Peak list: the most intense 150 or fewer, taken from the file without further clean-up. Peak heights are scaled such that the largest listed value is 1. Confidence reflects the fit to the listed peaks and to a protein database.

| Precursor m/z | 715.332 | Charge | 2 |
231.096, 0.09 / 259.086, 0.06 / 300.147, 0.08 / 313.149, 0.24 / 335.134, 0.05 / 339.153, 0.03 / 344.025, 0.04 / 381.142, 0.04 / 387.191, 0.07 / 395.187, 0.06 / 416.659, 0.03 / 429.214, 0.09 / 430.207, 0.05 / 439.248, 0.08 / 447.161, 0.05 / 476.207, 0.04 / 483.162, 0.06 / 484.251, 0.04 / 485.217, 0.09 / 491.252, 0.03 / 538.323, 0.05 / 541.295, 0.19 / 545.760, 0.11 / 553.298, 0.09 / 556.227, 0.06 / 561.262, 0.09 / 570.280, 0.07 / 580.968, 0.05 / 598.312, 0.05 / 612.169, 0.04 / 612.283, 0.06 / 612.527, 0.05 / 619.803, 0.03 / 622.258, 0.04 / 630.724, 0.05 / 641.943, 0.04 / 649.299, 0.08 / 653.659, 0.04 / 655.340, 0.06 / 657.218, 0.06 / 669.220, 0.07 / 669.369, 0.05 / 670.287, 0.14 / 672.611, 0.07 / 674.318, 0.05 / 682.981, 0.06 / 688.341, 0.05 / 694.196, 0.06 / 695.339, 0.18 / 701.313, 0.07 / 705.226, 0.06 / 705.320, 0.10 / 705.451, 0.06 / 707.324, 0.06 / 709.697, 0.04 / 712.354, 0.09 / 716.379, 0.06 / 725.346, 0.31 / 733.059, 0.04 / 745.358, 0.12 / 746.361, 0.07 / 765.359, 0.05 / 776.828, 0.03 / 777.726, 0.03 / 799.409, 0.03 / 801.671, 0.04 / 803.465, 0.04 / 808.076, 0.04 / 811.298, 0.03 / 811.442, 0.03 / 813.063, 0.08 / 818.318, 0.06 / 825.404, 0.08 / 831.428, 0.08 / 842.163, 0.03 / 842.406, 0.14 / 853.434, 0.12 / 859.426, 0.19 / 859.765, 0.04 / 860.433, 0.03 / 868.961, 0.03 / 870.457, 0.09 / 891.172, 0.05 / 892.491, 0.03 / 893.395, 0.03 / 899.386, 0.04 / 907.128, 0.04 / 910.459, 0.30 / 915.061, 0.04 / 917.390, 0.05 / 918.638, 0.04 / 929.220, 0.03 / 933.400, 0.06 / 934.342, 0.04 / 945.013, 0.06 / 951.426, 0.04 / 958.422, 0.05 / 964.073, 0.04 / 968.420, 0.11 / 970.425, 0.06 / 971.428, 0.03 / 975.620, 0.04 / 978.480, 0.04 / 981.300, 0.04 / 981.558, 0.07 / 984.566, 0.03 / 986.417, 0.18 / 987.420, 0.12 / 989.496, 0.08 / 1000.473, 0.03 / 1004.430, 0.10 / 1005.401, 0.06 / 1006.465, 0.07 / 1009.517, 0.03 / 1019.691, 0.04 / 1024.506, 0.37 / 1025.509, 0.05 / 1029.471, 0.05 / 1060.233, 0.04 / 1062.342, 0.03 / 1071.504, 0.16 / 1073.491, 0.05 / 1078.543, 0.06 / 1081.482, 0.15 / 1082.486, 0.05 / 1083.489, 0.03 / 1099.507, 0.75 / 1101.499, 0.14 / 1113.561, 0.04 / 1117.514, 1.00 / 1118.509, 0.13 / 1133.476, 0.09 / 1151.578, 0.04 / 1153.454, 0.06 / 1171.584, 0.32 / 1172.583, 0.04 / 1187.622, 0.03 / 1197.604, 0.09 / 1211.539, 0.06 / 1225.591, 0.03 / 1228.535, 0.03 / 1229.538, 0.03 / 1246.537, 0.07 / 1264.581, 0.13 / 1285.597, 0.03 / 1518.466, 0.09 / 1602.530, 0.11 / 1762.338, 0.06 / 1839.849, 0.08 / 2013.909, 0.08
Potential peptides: {"EEFNGKPDSLFF": 0.99}
Mods: none | Chemical formula: C67H92N14O21 | Calculated mass: 1428.6561 Da | Bonds covered: 9 of 11 | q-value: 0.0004 | Organism: Homo sapiens | Precursor neutral mass: 1428.649 Da | Residues whose order the peaks leave open: P7-D8
Identified fragments: 1117.514: b10, 1099.507: b10-H2O, 1024.506: y9, 1171.584: y10, 725.346: y6, 910.459: y8, 313.149: y2, 986.417: b9-H2O, 1118.509: b10 13C, 1264.581: b11, 987.420: b9-H2O 13C, 853.434: y7, 705.320: b6, 1004.430: b9, 231.096: a2, 1246.537: b11-H2O, 707.324: y6-H2O, 259.086: b2, 917.390: b8, 1025.509: y9 13C, 899.386: b8-H2O, 1172.583: y10 13C

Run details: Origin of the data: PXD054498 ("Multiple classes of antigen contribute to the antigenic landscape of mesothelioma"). The sample was prepared from Homo sapiens. The sample: material: pleural effusion cells; clinical group: epithelioid malignant pleural mesothelioma; extract: HLA class I peptides (W6/32 immunoprecipitation). A protease was not used on the sample before the peptides were measured. MS/MS acquired on Bruker Daltonics timsTOF series.